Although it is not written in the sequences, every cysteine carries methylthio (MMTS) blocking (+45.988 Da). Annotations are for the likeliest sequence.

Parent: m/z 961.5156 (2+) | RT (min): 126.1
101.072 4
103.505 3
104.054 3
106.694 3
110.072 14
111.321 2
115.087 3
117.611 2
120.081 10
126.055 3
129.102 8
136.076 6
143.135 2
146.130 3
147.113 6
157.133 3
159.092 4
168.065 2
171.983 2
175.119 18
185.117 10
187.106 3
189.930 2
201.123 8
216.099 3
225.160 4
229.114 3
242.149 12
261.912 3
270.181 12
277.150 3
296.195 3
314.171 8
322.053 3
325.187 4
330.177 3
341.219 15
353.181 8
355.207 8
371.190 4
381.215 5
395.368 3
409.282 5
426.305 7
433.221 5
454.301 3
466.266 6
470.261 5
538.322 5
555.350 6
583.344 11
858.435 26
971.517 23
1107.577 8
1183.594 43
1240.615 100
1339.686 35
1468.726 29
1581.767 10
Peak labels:
m/z 129.102: a2
m/z 175.119: y1
m/z 242.149: internal GLA
m/z 270.181: b3
m/z 314.171: internal ALE
m/z 341.219: b4
m/z 426.305: a5
m/z 454.301: b5
m/z 555.350: a6
m/z 583.344: b6
m/z 858.435: y8
m/z 971.517: y9
m/z 1183.594: y11
m/z 1240.615: y12
m/z 1339.686: y13
m/z 1468.726: y14
Peptide: VGLALEVGPDLPSAEAIDR (confidence 99%)
Modified residues: none; Precursor mass error: +0.5 ppm; Explained intensity: 64%; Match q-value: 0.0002; Order not fixed by the main ion series: V1-L3, P9-D10, P12-D18

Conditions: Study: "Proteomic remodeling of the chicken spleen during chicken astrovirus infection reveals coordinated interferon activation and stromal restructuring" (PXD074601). Sample: Gallus gallus. Conditions of this sample: strain: specific-pathogen-free White Leghorn; material: spleen; time: 4 days post-infection. Digestion: trypsin. The mass spectrometer was Q Exactive.